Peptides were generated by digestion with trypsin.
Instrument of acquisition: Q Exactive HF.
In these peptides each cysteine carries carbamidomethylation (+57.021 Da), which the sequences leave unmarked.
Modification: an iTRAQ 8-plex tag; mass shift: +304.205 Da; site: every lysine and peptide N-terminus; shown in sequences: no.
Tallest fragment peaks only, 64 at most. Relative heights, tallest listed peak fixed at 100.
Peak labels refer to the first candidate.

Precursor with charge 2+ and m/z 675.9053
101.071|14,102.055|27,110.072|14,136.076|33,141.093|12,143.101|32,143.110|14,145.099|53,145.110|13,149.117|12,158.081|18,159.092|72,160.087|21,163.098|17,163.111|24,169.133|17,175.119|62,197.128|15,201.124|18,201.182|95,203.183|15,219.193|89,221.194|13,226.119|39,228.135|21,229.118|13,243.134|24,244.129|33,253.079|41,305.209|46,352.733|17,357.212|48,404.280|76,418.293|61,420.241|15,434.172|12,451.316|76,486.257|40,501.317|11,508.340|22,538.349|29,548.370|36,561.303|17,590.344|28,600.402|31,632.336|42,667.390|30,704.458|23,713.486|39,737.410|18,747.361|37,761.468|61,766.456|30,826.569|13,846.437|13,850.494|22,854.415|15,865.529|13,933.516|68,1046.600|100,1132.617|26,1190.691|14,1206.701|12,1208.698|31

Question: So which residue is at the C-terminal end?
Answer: Arginine (R)

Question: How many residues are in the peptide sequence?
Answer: The peptide has 9 residues.

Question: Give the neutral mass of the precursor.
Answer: 1349.796 Da, i.e. (m/z − 1.00728) × 2.

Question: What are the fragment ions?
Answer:
y1+ 175.119
b1+ 418.293
y4+ 501.317
b3+ 590.344
parent-NH3++ 667.390
b4+ 737.410
y6+ 761.468
b5+ 850.494
y8+ 933.516

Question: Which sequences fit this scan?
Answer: LGDFLINVR
Assignment confidence: high, 95%
Other possibilities: -

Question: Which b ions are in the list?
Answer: b1, b3, b4 and b5.

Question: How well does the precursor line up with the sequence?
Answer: Error -1.0 ppm vs. calculated m/z 675.9060.

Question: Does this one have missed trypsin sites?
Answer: No, none.

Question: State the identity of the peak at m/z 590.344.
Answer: mz=590.344; ion=b3+; description=the first 3 residues (LGD), charge 1+